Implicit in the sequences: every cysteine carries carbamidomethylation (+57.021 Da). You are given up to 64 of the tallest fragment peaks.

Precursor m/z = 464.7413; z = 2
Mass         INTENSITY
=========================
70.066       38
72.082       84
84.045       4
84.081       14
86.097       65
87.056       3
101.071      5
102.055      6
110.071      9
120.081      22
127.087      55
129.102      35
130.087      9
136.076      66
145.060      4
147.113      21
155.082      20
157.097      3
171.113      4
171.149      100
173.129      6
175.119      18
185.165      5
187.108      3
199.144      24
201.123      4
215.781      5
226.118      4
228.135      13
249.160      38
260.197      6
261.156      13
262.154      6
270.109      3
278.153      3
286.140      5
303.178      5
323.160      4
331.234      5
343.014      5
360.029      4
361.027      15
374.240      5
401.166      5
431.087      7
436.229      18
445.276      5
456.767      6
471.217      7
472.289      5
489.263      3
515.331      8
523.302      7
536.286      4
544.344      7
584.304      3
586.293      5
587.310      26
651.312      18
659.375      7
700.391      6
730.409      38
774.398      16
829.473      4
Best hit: GPN[Deamidated]GLDINK
Reliability: high
Molecular formula: C39H65N11O15
Calculated monoisotopic mass: 927.4662 Da
Precursor mass error: +2.0 ppm
Matched intensity: 34%
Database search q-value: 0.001
Protein: Photosystem II CP43 reaction center protein (psbC, D1J6Z5)
Annotated peaks:
- 70.066: imm(P)
- 84.081: imm(K-NH3)
- 86.097: imm(L/I)
- 87.056: imm(N)
- 127.087: a2
- 129.102: y1-H2O
- 130.087: y1-NH3
- 147.113: y1
- 155.082: b2
- 261.156: y2
- 270.109: b3
- 286.140: int. N[Deamidated]GL
- 374.240: y3
- 401.166: int. N[Deamidated]GLD
- 436.229: y8++
- 489.263: y4
- 659.375: y6
- 774.398: y7

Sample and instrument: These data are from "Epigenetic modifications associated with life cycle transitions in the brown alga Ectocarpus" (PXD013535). Origin (species): Ectocarpus siliculosus. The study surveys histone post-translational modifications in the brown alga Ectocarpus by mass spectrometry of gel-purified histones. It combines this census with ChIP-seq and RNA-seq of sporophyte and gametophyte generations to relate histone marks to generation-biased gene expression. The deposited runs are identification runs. Experimental condition: strain: Ec32; material: histones from isolated nuclei; extract: acid-extracted histones, SDS-PAGE gel band, protease digest. Digestion of the proteins employed trypsin. Instrument: Q Exactive HF-X, HCD.